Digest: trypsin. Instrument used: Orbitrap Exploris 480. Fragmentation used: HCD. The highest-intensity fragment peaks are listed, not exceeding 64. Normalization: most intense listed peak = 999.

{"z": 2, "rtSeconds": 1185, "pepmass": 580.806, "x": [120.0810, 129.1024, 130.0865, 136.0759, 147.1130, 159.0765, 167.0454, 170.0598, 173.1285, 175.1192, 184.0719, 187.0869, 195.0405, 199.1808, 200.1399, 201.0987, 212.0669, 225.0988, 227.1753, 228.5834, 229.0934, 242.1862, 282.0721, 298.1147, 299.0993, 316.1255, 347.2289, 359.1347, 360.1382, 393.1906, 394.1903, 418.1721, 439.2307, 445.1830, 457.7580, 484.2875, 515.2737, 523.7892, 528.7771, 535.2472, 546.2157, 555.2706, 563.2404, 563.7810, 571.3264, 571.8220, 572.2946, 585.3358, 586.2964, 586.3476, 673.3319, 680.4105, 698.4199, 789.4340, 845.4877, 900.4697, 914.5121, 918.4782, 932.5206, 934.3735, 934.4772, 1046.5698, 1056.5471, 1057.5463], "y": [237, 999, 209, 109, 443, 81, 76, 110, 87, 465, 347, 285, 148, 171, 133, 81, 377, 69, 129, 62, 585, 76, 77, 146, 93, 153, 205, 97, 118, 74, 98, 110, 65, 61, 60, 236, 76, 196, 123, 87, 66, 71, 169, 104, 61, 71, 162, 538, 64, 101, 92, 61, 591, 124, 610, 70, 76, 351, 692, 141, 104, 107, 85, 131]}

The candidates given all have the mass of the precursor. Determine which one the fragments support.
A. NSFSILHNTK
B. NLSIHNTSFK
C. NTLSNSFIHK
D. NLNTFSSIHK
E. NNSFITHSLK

E, peptide NNSFITHSLK. b and y ions matched in the spectrum: 3 for A, 3 for B, 3 for C, 5 for D and 11 for E.

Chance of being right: 99%
Labelled peaks: 120.0810 Imm-F, 129.1024 y1-H2O, 130.0865 y1-NH3, 147.1130 y1, 201.0987 a2, 212.0669 b2-NH3, 225.0988 int HS, 229.0934 b2, 242.1862 y2-H2O, 298.1147 b3-H2O, 299.0993 b3-NH3, 316.1255 b3, 347.2289 y3, 439.2307 int ITHS, 445.1830 b4-H2O, 457.7580 y8-H2O++, 484.2875 y4, 515.2737 y9-NH3++, 523.7892 y9++, 572.2946 parent-NH3++, 585.3358 y5, 680.4105 y6-H2O, 698.4199 y6, 845.4877 y7, 914.5121 y8-H2O, 932.5206 y8, 1046.5698 y9